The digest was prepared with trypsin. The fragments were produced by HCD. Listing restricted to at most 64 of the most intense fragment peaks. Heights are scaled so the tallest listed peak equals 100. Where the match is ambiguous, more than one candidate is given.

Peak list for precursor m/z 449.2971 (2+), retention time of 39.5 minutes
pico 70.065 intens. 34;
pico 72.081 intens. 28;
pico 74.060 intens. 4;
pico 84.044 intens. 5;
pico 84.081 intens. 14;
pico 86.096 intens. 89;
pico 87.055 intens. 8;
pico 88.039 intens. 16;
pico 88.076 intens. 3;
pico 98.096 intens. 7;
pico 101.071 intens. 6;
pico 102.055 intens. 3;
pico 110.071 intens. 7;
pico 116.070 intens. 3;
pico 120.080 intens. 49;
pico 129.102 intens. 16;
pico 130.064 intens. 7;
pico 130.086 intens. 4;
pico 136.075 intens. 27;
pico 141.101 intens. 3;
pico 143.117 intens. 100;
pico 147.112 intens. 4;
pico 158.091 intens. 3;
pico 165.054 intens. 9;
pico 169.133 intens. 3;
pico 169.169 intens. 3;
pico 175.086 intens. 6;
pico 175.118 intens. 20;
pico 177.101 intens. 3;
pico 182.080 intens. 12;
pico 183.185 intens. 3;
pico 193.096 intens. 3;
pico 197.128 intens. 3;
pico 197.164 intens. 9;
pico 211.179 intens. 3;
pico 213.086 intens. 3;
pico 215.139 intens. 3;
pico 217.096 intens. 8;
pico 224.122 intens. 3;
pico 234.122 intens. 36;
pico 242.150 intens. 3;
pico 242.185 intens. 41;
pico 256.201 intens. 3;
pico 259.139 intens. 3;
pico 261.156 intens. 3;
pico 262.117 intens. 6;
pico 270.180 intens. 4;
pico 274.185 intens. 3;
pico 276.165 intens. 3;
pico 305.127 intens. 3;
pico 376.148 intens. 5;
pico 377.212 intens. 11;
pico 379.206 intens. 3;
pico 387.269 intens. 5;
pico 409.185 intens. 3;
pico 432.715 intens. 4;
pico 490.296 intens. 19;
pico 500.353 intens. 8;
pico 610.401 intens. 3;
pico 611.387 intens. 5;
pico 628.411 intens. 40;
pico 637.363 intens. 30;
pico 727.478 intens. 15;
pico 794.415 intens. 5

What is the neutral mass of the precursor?
The expression (m/z − 1.00728) × 2 evaluates to 896.580 Da.

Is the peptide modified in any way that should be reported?
Yes. Modification(s): carbamidomethylation on the N-terminus.

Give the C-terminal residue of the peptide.
That is arginine (R).

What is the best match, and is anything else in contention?
(+57.02)-LVQLLVR
How sure: high

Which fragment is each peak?
175.118 is y_1+ | 274.185 is y_2+ | 387.269 is y_3+ | 500.353 is y_4+ | 628.411 is y_5+ | 727.478 is y_6+ | 270.180 is b_2+ | 158.091 is y_1-NH3+ | 611.387 is y_5-NH3+ | 143.117 is a_1+ | 242.185 is a_2+ | 242.150 is QL internal | 72.081 is imm(V) | 84.044 is imm(Q-NH3) | 86.096 is imm(L/I) | 101.071 is imm(Q)

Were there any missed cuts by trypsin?
The peptide contains none.

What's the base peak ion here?
m/z 143.117 = a_1+; the first residue (L), charge 1+, minus CO.